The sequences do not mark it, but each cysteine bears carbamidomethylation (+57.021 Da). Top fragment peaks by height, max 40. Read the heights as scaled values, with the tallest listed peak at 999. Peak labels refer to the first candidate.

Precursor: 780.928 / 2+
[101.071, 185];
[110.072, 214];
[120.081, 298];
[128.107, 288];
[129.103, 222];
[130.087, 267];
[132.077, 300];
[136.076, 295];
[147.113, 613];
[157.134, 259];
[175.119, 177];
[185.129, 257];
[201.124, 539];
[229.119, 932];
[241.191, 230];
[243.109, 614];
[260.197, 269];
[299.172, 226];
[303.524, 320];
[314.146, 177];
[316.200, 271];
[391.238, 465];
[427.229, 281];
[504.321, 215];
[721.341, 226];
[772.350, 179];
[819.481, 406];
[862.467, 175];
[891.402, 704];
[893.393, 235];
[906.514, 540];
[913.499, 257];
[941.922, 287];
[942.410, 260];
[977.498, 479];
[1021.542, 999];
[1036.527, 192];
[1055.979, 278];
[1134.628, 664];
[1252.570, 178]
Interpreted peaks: 147.113 y1 +K; 260.197 y2 +I; 391.238 y3 +M; 504.321 y4 +I; 819.481 y7 +PFA; 906.514 y8 +S; 1021.542 y9 +D; 1134.628 y10 +L; 185.129 b2 +LA; 299.172 b3 +N; 427.229 b4 +Q; 129.103 y1-H2O; 130.087 y1-NH3; 157.134 a2; 201.124 internal-LD-CO; 229.119 internal-LD; 243.109 internal-NQ; 314.146 internal-ANQ; 101.071 imm. Q; 120.081 imm. F
Leading candidate: LANQLDSPFAIMIK (almost certain, 99%)
Elemental formula: C71H117N17O20S
Calculated mass: 1559.8382 Da
Order not fixed by the main ion series: L1-A2, P8-A10

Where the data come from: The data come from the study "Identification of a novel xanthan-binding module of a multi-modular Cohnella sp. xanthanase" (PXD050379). Sample from Cohnella sp. Sample conditions: strain: 56 VKM B-36720; genome: JAZDQE000000000; material: culture supernatant (secretome); extract: in-gel tryptic digest. Proteins were proteolysed with trypsin. Fragmentation: HCD; instrument: Q Exactive HF.